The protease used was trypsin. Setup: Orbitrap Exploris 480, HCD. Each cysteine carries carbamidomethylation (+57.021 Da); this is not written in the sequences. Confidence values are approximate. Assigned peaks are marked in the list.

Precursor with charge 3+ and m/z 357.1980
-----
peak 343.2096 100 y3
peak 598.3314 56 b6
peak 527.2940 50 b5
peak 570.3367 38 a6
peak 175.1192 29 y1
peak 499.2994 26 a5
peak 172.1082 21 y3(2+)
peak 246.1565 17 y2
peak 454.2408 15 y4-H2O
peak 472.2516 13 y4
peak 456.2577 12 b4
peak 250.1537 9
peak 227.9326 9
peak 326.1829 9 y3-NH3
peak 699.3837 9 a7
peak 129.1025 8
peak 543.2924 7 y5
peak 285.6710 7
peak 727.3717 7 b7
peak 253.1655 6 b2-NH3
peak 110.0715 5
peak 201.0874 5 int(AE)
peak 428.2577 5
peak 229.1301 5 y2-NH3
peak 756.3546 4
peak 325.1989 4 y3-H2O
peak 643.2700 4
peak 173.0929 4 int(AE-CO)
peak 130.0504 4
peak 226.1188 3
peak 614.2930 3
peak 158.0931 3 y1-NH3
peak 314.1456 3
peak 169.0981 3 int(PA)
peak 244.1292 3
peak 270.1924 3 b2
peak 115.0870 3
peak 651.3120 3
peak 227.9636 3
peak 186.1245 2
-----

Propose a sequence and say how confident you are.
IREGAAEPAR [99%]

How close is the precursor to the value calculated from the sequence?
Calc. m/z 357.1965, error +4.3 ppm.

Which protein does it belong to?
Polymerase I and transcript release factor (Cavin1, A0AAX6PT09, Heterocephalus glaber), residues 329 to 338 (not unique: other genes encoding it, 1).

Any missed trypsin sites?
The number of missed sites is 1: after R2.